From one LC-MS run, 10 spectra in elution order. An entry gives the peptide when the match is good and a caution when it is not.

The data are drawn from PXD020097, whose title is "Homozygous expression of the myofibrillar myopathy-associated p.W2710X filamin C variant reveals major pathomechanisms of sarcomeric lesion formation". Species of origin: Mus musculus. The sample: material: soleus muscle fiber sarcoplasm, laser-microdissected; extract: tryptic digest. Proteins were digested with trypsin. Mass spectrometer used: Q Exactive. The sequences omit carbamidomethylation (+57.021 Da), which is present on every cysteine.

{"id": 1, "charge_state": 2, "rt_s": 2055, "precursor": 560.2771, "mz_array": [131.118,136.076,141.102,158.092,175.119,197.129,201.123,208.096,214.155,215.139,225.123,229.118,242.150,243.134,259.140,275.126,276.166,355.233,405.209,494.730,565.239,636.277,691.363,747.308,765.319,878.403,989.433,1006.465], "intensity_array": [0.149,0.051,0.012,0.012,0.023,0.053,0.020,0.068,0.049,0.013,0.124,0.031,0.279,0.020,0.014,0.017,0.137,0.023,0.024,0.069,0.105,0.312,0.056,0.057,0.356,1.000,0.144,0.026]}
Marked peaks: 175.12 [y1], 276.17 [y2], 405.21 [y3], 565.24 [y4], 636.28 [y5], 765.32 [y6], 878.40 [y7], 1006.47 [y8], 242.15 [b2], 355.23 [b3], 158.09 [y1-NH3], 259.14 [y2-NH3], 747.31 [y6-H2O], 989.43 [y8-NH3], 494.73 [y8-H2O++], 225.12 [b2-NH3], 214.16 [a2], 215.14 [internal LE-CO], 243.13 [internal LE]
Candidate peptides:
1) LQLEACETR, probability 0.99
Share of listed intensity explained: 86%; Source protein: Plectin (Plec, Q9QXS1); Protein's organism: Mus musculus; Neutral mass: 1118.540 Da; Residues the ladder does not order: none

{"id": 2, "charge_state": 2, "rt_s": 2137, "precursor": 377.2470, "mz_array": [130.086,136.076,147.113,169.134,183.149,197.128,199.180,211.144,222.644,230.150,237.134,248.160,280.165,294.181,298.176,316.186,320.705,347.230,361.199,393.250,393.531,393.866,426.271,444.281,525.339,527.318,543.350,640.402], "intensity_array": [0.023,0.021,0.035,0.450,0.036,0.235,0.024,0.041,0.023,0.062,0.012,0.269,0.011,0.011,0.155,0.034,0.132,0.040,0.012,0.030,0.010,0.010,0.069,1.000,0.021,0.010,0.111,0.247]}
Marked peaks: 147.11 [y1], 248.16 [y2], 347.23 [y3], 444.28 [y4], 222.64 [y4++], 543.35 [y5], 640.40 [y6], 320.71 [y6++], 211.14 [b2], 130.09 [y1-NH3], 230.15 [y2-H2O], 426.27 [y4-H2O], 525.34 [y5-H2O], 183.15 [a2], 169.13 [internal PV-CO], 197.13 [internal PV], 280.17 [internal PVT-H2O], 294.18 [internal PVP], 298.18 [internal PVT], 393.25 [internal PVPV]
Candidate peptides:
1) IPVPVTK, probability 0.99
Share of listed intensity explained: 96%; Source protein: Titin (Ttn, A2ASS6); Protein's organism: Mus musculus; Neutral mass: 752.479 Da; Residues the ladder does not order: none

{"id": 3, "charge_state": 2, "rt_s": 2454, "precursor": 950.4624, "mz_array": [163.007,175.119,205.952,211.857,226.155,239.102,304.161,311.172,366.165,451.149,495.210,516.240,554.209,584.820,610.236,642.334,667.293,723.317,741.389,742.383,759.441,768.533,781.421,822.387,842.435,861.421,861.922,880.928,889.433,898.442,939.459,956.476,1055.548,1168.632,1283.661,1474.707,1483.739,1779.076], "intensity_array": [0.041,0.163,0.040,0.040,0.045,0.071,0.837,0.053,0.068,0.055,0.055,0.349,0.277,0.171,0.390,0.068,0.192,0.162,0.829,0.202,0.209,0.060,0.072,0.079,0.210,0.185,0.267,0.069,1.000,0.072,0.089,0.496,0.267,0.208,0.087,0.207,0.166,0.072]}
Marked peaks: nothing assigned
Candidate peptides: no reliable match
Neutral mass: 1898.910 Da

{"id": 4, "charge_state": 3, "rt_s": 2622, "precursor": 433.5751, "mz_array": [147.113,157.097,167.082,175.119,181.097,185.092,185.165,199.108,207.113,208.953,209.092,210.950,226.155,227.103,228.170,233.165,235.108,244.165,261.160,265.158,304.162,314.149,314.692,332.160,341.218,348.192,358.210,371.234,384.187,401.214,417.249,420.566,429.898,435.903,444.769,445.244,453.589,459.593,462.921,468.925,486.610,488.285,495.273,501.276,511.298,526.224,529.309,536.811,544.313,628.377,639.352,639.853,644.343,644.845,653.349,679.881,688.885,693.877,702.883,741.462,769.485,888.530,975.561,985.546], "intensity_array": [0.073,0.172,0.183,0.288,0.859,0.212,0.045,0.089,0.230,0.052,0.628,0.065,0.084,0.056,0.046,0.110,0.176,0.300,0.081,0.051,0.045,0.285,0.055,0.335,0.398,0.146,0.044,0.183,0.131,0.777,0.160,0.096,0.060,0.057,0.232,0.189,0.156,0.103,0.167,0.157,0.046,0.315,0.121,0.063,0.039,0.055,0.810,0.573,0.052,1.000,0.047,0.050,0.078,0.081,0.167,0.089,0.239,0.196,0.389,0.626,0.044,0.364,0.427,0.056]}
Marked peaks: 175.12 [y1], 304.16 [y2], 401.21 [y3], 529.31 [y4], 265.16 [y4++], 628.38 [y5], 314.69 [y5++], 741.46 [y6], 371.23 [y6++], 888.53 [y7], 444.77 [y7++], 975.56 [y8], 488.29 [y8++], 536.81 [y9++], 358.21 [y9+++], 227.10 [b2], 384.19 [y3-NH3], 511.30 [y4-H2O], 209.09 [b2-H2O], 199.11 [a2], 157.10 [internal PS-CO], 167.08 [internal PS-H2O], 185.09 [internal PS], 207.11 [internal SF-CO], 226.16 [internal KP], 228.17 [internal VK], 233.17 [internal FL-CO], 235.11 [internal SF], 261.16 [internal FL], 314.15 [internal PSF-H2O], 332.16 [internal PSF], 348.19 [internal SFL], 445.24 [internal PSFL], 544.31 [internal PSFLV]
Candidate peptides:
1) EPPSFLVKPER, probability 0.99
Share of listed intensity explained: 67%; Source protein: Titin (Ttn, A2ASS6); Protein's organism: Mus musculus; Neutral mass: 1297.703 Da; Residues the ladder does not order: E1-P2

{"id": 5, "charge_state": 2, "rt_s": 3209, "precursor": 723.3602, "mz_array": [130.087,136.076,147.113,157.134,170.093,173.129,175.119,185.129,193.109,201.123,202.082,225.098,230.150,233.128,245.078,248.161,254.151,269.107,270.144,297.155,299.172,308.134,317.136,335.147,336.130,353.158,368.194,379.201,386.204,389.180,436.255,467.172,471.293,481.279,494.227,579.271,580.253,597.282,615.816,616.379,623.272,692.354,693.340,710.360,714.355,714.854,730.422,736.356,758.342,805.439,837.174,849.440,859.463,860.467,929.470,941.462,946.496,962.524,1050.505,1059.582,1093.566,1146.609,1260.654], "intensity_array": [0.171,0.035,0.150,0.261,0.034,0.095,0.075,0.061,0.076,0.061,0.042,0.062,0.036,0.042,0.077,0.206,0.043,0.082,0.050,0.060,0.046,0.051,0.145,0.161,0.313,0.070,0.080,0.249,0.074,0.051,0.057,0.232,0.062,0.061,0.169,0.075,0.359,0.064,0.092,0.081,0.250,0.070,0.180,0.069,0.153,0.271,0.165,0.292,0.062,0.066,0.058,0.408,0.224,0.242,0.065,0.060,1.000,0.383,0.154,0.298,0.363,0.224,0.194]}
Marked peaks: 147.11 [y1], 248.16 [y2], 379.20 [y3], 494.23 [y4], 623.27 [y5], 736.36 [y6], 849.44 [y7], 962.52 [y8], 1093.57 [y9], 615.82 [y10++], 353.16 [b3], 597.28 [b5], 710.36 [b6], 130.09 [y1-NH3], 230.15 [y2-H2O], 335.15 [b3-H2O], 336.13 [b3-NH3], 467.17 [b4-NH3], 579.27 [b5-H2O], 580.25 [b5-NH3], 692.35 [b6-H2O], 693.34 [b6-NH3], 805.44 [b7-H2O], 714.36 [prec-H2O++], 714.85 [prec-NH3++], 225.10 [internal SH], 245.08 [internal ED], 269.11 [internal HM]
Candidate peptides:
1) QSHMLLIEDMTK, probability 0.99
Share of listed intensity explained: 54%; Source protein: Titin (Ttn, A2ASS6); Protein's organism: Mus musculus; Neutral mass: 1444.706 Da; Residues the ladder does not order: Q1-S2

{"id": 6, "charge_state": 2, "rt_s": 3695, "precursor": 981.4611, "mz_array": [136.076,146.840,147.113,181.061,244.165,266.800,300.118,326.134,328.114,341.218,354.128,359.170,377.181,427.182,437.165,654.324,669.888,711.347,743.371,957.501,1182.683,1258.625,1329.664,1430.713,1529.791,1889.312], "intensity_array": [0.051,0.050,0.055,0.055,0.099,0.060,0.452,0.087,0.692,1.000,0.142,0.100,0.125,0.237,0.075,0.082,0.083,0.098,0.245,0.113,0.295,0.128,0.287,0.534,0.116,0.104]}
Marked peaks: nothing assigned
Candidate peptides: not identified
Neutral mass: 1960.908 Da

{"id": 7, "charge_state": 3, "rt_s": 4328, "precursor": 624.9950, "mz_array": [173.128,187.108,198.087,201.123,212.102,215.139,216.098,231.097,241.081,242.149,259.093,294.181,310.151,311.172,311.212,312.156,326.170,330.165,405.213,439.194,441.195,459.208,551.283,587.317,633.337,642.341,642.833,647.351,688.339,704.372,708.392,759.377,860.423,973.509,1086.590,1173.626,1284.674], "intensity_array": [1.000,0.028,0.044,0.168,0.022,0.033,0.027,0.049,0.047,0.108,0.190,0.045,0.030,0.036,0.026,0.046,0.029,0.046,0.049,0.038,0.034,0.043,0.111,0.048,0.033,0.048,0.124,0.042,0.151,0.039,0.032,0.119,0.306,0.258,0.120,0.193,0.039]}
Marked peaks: nothing assigned
Candidate peptides: no reliable match
Neutral mass: 1871.963 Da

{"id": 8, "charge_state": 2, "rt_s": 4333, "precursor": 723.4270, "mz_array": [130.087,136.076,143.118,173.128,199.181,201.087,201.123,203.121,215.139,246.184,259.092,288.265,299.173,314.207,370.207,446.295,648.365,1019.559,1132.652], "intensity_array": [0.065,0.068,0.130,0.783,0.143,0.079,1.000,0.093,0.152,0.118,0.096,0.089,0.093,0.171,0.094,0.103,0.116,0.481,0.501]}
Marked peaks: 246.18 [y2], 446.30 [y4], 1019.56 [y9], 1132.65 [y10], 201.12 [b2], 314.21 [b3], 130.09 [y1-NH3], 173.13 [a2], 215.14 [internal TI], 259.09 [internal EE]
Candidate peptides:
1) TVIIEETITTVVK, probability 0.90
Share of listed intensity explained: 79%; Neutral mass: 1444.839 Da; Residues the ladder does not order: T1-V2, E5-T9, T10-V11, V12-K13

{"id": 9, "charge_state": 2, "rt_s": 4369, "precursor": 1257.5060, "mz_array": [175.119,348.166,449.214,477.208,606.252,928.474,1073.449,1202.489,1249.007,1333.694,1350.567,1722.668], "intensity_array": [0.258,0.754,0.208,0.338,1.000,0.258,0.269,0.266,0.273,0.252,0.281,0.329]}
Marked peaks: 175.12 [y1], 1073.45 [y8], 1202.49 [y9], 1722.67 [y13], 348.17 [b3], 477.21 [b4], 606.25 [b5], 449.21 [y3-H2O]
Candidate peptides:
1) (pyro)-QVHEEWEEDFEEGQEYYER, probability 0.90
Share of listed intensity explained: 76%; Source protein: Titin (Ttn, A2ASS6); Protein's organism: Mus musculus; Neutral mass: 2512.997 Da; Residues the ladder does not order: Q1-H3, E7-F10, E12-E18

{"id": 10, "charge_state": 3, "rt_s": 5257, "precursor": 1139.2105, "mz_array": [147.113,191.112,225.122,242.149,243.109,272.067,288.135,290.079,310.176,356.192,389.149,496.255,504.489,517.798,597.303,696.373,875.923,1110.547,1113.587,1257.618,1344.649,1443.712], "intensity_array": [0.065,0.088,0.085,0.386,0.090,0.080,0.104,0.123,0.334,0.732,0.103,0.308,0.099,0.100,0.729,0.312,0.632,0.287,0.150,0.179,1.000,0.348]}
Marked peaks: 147.11 [y1], 310.18 [y2], 496.26 [y3], 597.30 [y4], 696.37 [y5], 1110.55 [y9], 1257.62 [y10], 1344.65 [y11], 1443.71 [y12], 242.15 [b2], 356.19 [b3], 225.12 [b2-NH3], 243.11 [internal QN], 272.07 [internal EC-H2O], 288.14 [internal TW], 290.08 [internal EC], 389.15 [internal CEV]
Candidate peptides:
1) IQNIVVSEHQSATFECEVSFDDAIVTWYK, probability 0.90
Share of listed intensity explained: 83%; Source protein: Titin (Ttn, A2ASS6); Protein's organism: Mus musculus; Neutral mass: 3414.610 Da; Residues the ladder does not order: I1-Q2, I4-E17, D21-I24